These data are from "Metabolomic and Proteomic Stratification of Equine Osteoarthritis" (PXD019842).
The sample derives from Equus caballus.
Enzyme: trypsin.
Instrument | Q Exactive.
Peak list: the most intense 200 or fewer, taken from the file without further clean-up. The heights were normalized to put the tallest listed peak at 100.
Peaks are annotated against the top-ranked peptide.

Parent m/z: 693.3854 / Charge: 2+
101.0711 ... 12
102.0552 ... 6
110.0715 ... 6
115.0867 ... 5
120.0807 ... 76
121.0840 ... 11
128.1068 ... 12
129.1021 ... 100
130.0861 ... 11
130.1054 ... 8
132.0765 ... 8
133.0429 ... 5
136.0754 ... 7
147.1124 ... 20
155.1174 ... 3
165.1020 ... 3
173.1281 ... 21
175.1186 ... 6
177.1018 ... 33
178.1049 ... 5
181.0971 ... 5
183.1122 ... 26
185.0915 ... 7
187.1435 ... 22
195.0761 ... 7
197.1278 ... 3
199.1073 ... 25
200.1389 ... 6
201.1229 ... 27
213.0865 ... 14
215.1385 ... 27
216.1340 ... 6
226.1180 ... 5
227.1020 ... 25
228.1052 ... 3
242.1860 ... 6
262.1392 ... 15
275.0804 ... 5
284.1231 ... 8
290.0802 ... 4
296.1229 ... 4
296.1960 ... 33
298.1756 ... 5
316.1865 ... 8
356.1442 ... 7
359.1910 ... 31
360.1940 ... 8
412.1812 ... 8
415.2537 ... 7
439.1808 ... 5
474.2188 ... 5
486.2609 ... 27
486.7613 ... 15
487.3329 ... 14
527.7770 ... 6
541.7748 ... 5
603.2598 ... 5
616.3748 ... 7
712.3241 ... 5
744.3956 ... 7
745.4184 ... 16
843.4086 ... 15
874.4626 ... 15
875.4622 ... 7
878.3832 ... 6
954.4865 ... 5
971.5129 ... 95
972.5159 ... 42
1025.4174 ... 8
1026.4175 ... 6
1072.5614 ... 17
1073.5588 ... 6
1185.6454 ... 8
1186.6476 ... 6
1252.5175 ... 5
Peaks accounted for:
ion	m/z
y1+ +K	147.11
y4+ +ARL	487.33
y5+ +E	616.37
y6+ +E	745.42
y7+ +E	874.46
y8+ +P	971.51
y8++	486.26
y9+ +T	1072.56
y10+ +L	1185.65
b2+ +VT	201.12
b4+ +LT	415.25
y1-H2O+	129.10
y1-NH3+	130.09
y2-H2O+	242.19
y8-NH3+	954.49
y9-H2O++	527.78
b2-H2O+	183.11
b3-H2O+	296.20
a2+	173.13
internal-TLT-H2O	298.18
internal-TLT	316.19
internal-PEE	356.14
internal-PEEEAR	712.32
immonium E	102.06
y1-H2O+ isotope	130.11
y8++ isotope	486.76
y7+ isotope	875.46
y8+ isotope	972.52
y9+ isotope	1073.56
y10+ isotope	1186.65
Suggested sequence: VTLTPEEEARLK
Estimated probability: 0.99
PTMs: none; Calculated mass: 1384.7562 Da; Precursor mass error: +0.0 ppm; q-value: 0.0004; Measured neutral mass: 1384.756 Da; Residues the ladder does not order: V1-T2, A9-L11